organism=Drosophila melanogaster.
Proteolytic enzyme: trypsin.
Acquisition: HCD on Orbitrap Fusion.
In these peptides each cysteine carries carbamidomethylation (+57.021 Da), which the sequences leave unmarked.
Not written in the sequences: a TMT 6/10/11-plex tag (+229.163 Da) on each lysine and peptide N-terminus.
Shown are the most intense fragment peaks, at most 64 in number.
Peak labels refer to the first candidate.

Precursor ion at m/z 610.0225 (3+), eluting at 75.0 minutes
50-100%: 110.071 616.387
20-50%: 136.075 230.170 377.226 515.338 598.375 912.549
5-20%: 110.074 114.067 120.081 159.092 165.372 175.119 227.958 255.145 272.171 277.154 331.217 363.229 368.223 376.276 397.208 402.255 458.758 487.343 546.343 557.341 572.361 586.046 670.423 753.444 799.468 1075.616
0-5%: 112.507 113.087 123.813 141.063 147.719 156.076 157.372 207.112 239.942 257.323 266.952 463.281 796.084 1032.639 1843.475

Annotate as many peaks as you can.
175.119,y1 +R
272.171,y2 +P
557.341,y5 +TAI
670.423,y6 +I
799.468,y7 +E
912.549,y8 +L
1075.616,y9 +Y
331.217,b1 +T
402.255,b2 +A
515.338,b3 +L
616.387,b4 +T
753.444,b5 +H
377.226,b5^2
458.758,b6^2 +Y
255.145,y2-NH3
598.375,b4-H2O
487.343,a3
277.154,YL internal
110.071,immonium H
136.075,immonium Y
230.170,tag ion

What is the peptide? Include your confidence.
1) TALTHYLEITAIPR [confident]

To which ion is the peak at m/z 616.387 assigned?
The annotation at m/z 616.387 is b4, which stands for the first 4 residues (TALT), charge 1+.

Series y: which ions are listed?
y1, y2, y5, y6, y7, y8 and y9.